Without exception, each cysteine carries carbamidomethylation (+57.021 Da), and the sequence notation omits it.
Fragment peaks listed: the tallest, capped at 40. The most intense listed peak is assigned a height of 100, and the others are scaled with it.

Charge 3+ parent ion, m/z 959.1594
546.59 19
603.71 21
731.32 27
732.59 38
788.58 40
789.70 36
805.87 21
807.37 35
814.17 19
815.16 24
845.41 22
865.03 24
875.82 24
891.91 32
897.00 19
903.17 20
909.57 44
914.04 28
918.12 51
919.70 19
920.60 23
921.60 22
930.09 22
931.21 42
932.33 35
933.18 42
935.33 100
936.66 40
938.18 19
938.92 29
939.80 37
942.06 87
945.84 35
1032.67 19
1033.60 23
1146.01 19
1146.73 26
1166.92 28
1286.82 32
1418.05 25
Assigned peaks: 546.59: y4, 731.32: y6 +NA, 788.58: y7 +G, 1032.67: b9, 935.33: y8 or b17++
First choice: M[Oxidation]QGTLEDQIISANPLLEAFGNAK[Carbamyl]TVR
Confidence: speculative, 35%
Measured neutral mass: 2874.456 Da

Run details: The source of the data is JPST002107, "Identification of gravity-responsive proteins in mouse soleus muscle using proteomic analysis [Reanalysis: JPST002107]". The sample was prepared from Mus musculus. Proteins were cut into peptides with trypsin. Tandem mass spectra were obtained on LTQ Orbitrap Elite. Low-resolution MS/MS; allow 0.5 m/z on fragment masses.